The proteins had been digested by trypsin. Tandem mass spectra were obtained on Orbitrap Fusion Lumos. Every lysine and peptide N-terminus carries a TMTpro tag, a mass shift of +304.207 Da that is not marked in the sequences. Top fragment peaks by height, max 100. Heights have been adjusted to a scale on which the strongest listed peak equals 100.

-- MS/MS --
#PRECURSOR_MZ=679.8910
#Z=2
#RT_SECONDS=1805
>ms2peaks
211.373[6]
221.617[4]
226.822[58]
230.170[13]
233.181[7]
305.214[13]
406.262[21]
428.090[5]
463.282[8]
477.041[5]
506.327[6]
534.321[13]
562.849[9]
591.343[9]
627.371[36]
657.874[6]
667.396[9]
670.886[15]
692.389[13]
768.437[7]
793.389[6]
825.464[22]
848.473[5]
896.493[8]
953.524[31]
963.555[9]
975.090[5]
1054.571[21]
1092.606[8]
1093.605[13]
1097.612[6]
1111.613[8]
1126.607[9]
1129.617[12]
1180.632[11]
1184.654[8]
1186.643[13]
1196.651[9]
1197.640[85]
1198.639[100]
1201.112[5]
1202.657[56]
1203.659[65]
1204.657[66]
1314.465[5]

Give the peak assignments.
[(305.214, "intact tag"), (406.262, "b1"), (463.282, "b2"), (506.327, "a3"), (534.321, "b3"), (562.849, "b6++"), (591.343, "b4"), (627.371, "b7++"), (667.396, "y3"), (670.886, "parent-H2O++"), (692.389, "b5"), (768.437, "y4"), (825.464, "y5"), (896.493, "y6"), (953.524, "y7")]

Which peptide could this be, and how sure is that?
TGAGTKES (99%)

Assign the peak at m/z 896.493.
m/z 896.493 is labelled y6, which refers to the last 6 residues (AGTKES), charge 1+.

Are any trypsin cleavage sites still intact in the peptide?
n = 1; after K6.

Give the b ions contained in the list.
b1, b2, b3, b4, b5, b6 and b7.

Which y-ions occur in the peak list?
y3, y4, y5, y6 and y7.